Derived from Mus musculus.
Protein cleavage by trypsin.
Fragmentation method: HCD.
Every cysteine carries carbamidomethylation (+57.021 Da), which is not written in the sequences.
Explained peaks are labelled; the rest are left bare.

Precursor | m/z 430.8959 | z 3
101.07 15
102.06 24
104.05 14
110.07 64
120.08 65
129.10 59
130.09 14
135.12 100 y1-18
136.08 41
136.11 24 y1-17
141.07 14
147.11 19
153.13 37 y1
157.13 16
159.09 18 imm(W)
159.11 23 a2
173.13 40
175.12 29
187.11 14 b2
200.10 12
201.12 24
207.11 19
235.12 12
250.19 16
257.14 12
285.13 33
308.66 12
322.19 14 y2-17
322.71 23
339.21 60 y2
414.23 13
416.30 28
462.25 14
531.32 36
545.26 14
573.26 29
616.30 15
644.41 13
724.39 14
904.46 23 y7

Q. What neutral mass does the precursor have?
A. Subtract 1.00728 from the m/z and multiply the result by 3: 1289.666 Da.

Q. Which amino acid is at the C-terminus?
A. The residue is lysine (K).

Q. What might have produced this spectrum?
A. VSSINDK[+6.0201]SDWK[+6.0201] 99%

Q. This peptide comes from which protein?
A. Unconventional myosin-Ic (Myo1c, Q9WTI7), residues 275 to 285.

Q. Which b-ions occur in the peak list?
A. b2.